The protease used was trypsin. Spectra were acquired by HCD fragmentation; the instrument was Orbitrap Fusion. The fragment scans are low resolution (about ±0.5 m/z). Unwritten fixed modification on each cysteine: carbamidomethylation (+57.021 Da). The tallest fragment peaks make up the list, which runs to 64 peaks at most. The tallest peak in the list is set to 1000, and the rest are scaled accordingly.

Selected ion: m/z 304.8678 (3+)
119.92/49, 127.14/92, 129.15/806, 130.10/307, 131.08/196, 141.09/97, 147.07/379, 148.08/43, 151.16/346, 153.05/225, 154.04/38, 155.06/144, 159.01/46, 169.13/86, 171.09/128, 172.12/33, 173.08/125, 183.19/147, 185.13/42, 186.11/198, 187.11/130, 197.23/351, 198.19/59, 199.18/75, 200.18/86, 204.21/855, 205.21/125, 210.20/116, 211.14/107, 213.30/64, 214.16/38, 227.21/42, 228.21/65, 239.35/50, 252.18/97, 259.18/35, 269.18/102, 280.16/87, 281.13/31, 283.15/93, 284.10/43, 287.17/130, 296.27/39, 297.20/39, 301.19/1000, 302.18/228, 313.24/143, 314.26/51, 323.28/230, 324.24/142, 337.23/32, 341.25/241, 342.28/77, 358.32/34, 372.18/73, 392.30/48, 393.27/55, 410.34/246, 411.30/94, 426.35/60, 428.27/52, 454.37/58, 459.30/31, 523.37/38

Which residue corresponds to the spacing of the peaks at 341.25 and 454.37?
It works out to 113.12, which fits leucine or isoleucine (L/I) (residue mass 113.08).

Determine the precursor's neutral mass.
That works out to 911.582 Da: (m/z − 1.00728) × 3.

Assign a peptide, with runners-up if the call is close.
1) KVLISAPGK, probability 0.99

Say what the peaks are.
129.15	y1-H2O+
147.07	y1+
151.16	y3++
171.09	b3++
200.18	a2+
204.21	y2+
210.20	b2-H2O+
228.21	b2+
283.15	y3-H2O+
301.19	y3+
313.24	a3+
323.28	b3-H2O+
341.25	b3+
372.18	y4+
454.37	b4+
459.30	y5+